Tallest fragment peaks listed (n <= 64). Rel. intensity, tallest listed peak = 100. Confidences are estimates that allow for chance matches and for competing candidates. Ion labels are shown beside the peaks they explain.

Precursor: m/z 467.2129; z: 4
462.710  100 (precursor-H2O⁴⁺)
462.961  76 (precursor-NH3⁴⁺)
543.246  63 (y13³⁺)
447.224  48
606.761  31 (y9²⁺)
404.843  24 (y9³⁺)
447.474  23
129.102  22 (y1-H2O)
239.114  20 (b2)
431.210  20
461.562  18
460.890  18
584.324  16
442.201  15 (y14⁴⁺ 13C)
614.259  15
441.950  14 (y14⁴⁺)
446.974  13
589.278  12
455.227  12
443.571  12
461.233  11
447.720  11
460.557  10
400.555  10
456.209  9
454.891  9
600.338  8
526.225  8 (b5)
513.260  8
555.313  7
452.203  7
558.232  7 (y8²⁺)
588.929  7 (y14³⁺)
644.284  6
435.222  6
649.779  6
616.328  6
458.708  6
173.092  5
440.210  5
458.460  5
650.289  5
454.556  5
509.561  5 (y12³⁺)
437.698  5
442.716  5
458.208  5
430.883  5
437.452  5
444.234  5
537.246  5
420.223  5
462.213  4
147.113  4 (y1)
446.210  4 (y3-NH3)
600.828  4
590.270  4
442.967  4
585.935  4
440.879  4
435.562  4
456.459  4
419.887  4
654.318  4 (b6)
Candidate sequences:
1) THTGEKPFEC[Carbamidomethyl]SEC[Carbamidomethyl]RK - near certain, 98%
Modifications: carbamidomethylation on C10 and carbamidomethylation on C13
Explained intensity: 48%
Precursor neutral mass: 1864.822 Da
Residues the ladder does not order: G4-E5, F8-R14

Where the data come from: Recorded for this sample: run type: standard. The spectra were recorded with HCD fragmentation. Material: synthetic peptides.